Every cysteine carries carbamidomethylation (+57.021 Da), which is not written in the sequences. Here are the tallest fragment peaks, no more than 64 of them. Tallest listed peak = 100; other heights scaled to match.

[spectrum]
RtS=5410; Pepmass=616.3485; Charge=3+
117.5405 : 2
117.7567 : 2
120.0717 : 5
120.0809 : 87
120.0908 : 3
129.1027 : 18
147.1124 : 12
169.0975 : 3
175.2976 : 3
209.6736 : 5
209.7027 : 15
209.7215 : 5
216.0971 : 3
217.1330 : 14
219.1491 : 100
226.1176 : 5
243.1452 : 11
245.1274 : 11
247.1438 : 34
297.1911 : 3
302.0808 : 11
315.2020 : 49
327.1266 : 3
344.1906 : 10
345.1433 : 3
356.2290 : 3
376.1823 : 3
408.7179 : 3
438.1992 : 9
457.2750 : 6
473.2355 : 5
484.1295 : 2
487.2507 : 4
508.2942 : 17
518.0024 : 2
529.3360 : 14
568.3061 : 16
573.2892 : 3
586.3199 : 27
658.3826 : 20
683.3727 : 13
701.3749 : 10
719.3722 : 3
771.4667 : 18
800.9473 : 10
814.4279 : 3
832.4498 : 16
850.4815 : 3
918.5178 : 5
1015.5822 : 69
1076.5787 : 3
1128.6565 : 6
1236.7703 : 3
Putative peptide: FVETNKIPFIETLPAK
Certainty: near certain
Lower-ranked matches: none in contention
Elemental formula: C88H139N19O24
Calculated mass: 1846.0240 Da
Precursor mass error: -0.2 ppm
Share of listed intensity explained: 82%
Explained peaks: 219.1491 = a2+, 120.0809 = imm. F, 1015.5822 = y9+, 315.2020 = y3+, 247.1438 = b2+, 586.3199 = b10-H2O++, 658.3826 = y6+, 129.1027 = y1-H2O+, 771.4667 = y7+, 508.2942 = y9++, 832.4498 = b7+, 529.3360 = y5+, 217.1330 = internal-PF-CO, 147.1124 = y1+, 243.1452 = internal-NK, 245.1274 = internal-PF, 800.9473 = y14++, 344.1906 = internal-TNK, 457.2750 = internal-TNKI, 1128.6565 = y10+, 473.2355 = internal-ETNK, 918.5178 = y8+, 487.2507 = internal-PFIE, 1076.5787 = b9+, 356.2290 = internal-NKI, 719.3722 = b6+, 297.1911 = y3-H2O+, 216.0971 = internal-TN, 376.1823 = b3+, 850.4815 = y15++, 169.0975 = internal-PA

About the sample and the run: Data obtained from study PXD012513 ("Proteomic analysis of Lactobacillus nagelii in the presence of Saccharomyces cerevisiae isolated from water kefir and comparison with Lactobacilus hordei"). The sample: organism: Liquorilactobacillus hordei; strain: TMW 1.1822; material: whole culture cells; treatment: none (single culture); time: 10 hour; medium: water kefir medium. The protease here was trypsin. Instrument: Q Exactive HF, HCD.